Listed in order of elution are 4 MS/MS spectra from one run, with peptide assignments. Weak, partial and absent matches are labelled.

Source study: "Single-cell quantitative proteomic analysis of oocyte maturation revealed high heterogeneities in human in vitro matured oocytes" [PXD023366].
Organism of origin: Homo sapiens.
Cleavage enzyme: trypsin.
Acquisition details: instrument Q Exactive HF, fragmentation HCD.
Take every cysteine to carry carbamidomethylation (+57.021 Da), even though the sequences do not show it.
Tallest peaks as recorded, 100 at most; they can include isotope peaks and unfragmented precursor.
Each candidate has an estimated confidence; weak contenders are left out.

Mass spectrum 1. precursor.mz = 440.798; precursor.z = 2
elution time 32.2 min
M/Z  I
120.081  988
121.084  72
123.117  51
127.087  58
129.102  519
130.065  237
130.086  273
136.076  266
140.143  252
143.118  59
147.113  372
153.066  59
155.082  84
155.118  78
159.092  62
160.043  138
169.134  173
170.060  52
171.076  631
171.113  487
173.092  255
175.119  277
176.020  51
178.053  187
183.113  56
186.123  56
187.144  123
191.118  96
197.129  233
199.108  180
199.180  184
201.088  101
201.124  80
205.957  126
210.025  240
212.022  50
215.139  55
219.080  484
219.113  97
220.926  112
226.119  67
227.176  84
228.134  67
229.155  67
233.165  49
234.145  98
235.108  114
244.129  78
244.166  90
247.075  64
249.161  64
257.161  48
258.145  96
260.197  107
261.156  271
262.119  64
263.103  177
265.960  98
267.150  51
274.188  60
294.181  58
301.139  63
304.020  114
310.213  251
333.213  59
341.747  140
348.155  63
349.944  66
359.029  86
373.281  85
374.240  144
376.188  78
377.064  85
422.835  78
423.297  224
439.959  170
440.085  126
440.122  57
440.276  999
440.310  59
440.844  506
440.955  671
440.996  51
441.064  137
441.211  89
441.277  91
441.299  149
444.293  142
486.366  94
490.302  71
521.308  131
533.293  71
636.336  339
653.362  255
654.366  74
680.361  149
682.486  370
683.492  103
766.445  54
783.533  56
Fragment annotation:
y1 +K 147.113
y2 +L 260.197
y3 +L 373.281
y4 +I 486.366
y6 +PV 682.486
y6(2+) 341.747
y7 +T 783.533
b2 +PT 199.108
y1-18 129.102
y1-17 130.086
b5-18 490.302
a2 171.113
y6 M+1 683.492
Peptide candidates:
1) PTPVILLK, 0.99
Chemical formula: C43H77N9O10
Explained intensity: 17%
Backbone bonds with an ion: 6 of 7
Source protein: T-complex protein 1 subunit eta (CCT7, Q99832)
Taxon: Homo sapiens
Observed mass: 879.581 Da
Order not fixed by the main ion series: P3-V4

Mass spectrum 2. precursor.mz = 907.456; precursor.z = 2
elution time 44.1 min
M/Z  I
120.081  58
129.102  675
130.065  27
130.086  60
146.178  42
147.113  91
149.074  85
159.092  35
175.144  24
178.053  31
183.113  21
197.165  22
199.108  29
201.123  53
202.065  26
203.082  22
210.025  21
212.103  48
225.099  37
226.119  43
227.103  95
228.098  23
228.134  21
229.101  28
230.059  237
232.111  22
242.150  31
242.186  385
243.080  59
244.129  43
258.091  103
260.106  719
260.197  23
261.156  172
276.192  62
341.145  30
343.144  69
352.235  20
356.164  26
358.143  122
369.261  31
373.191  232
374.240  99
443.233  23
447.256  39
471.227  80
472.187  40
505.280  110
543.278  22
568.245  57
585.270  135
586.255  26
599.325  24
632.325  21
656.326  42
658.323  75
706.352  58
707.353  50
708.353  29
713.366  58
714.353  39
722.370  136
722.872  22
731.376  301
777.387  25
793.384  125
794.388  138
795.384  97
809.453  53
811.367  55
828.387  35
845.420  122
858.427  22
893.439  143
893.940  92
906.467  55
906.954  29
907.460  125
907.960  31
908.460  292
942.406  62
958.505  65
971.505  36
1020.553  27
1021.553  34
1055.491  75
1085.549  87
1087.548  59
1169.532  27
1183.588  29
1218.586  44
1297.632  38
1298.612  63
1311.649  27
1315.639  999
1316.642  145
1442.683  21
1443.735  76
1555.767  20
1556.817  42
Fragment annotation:
y1 +K 147.113
y2 +N 261.156
y3 +L 374.240
y4 +M 505.280
y6 +PE 731.376
y7 +N 845.420
y8 +I 958.505
b2 +MQ 260.106
b3 +L 373.191
b13(2+) 777.387
y1-18 129.102
y1-17 130.086
y2-17 244.129
y6-18 713.366
y6-17 714.353
y7-17 828.387
b2-17 243.080
b3-17 356.164
a2 232.111
p(2+) 907.460
int. NPE 341.145
int. PEM 358.143
int. PEML 471.227
int. NPEM 472.187
int. PEMLN 585.270
p(2+) M+1 907.960
Peptide candidates:
1) MQLKPM[Oxidation]E[Dehydrated]INPEMLNK, 0.30
2) none of these, 0.70
Observed mass: 1812.897 Da

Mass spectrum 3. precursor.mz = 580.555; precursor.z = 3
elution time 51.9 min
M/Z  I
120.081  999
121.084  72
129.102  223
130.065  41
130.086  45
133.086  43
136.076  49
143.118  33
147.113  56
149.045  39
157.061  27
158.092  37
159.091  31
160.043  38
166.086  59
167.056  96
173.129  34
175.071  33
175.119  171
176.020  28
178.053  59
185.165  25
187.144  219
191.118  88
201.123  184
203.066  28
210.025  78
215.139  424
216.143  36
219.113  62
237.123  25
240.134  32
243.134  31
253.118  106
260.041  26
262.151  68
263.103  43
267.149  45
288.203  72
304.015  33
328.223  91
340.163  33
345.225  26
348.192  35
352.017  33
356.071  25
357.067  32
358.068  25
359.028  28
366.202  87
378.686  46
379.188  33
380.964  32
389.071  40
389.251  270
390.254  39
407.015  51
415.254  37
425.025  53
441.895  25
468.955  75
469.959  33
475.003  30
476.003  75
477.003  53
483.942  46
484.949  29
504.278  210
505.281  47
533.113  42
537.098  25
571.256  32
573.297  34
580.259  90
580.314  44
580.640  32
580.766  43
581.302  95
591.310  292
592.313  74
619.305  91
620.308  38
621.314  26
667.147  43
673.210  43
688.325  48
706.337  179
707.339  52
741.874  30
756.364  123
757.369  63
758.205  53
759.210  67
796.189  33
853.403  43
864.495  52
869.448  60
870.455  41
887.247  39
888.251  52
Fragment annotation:
y1 +R 175.119
y2 +L 288.203
y3 +T 389.251
y4 +D 504.278
y5 +S 591.310
y6 +D 706.337
y7 +F 853.403
b2 +FA 219.113
b6 758.205
b7 +E 887.247
y1-17 158.092
y5-18 573.297
y6-18 688.325
a2 191.118
Imm-F 120.081
Imm-F M+1 121.084
y3 M+1 390.254
y4 M+1 505.281
y5 M+1 592.313
y6 M+1 707.339
Peptide candidates:
1) FAMEPEEFDSDTLR and an iron(III) ion in place of three protons (+52.911 Da), position not fixed by the fragments, 0.90
Source protein: Protein disulfide-isomerase A4 (PDIA4, P13667)
Taxon: Homo sapiens
Observed mass: 1738.643 Da

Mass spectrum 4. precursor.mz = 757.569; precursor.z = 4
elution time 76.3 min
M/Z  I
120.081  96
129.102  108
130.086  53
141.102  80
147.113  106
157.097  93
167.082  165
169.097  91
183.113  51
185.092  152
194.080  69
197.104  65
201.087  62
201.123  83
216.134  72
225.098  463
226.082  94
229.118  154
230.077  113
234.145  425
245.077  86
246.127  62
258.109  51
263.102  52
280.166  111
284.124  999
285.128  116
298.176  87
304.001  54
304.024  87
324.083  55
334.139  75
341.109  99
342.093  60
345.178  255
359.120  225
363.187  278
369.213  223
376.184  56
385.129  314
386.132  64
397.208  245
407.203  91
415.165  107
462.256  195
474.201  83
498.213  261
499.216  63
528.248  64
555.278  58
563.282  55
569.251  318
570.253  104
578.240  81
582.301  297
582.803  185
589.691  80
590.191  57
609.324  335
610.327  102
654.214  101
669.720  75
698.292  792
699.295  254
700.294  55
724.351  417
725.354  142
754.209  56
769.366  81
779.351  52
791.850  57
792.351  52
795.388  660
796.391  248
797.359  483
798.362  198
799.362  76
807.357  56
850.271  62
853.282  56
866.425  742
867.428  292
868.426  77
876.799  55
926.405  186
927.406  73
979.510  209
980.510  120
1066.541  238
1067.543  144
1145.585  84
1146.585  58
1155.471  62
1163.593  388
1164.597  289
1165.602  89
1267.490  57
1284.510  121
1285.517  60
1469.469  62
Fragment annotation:
y1 +K 147.113
y2 +S 234.145
y3 +E 363.187
y4 +V 462.256
y5 +F 609.324
y6 +D 724.351
y7 +A 795.388
y8 +A 866.425
y9 +L 979.510
y10 +S 1066.541
y11 +P 1163.593
y11(2+) 582.301
b2 +SH 225.098
b3 +C 385.129
b4 +I 498.213
b5 +A 569.251
b6 +E 698.292
b7 +V 797.359
b8 +E 926.405
b10 +ND 1155.471
b10(2+) 578.240
y1-18 129.102
y1-17 130.086
y2-18 216.134
y3-18 345.178
y11-18 1145.585
b7-18 779.351
a2 197.104
a7 769.366
int. PA-28 141.102
int. PS-28 157.097
int. PS-18 167.082
int. PA 169.097
int. SL-18 183.113
int. PS 185.092
int. AE 201.087
int. SL 201.123
int. EV 229.118
int. ND 230.077
int. AAD 258.109
int. DF 263.102
int. LPS-18 280.166
int. PAD 284.124
int. LPS 298.176
int. ADF 334.139
int. END-18 341.109
int. END 359.120
int. PSLA 369.213
int. FVE 376.184
int. PADL 397.208
int. MPAD 415.165
int. CIAE 474.201
int. PSLAAD 555.278
Imm-F 120.081
int. PAD M+1 285.128
b3 M+1 386.132
b4 M+1 499.216
b5 M+1 570.253
y11(2+) M+1 582.803
y5 M+1 610.327
b6 M+1 699.295
b6 M+2 700.294
y6 M+1 725.354
y7 M+1 796.391
b7 M+1 798.362
b7 M+2 799.362
y8 M+1 867.428
y8 M+2 868.426
b8 M+1 927.406
y9 M+1 980.510
y10 M+1 1067.543
y11-18 M+1 1146.585
y11 M+1 1164.597
y11 M+2 1165.602
Peptide candidates:
1) SHCIAEVENDEMPADLPSLAADFVESK with an iron(III) ion in place of three protons (+52.911 Da); the site is not settled, 0.90
Source protein: Albumin (ALB, P02768)
Taxon: Homo sapiens
Observed mass: 3026.247 Da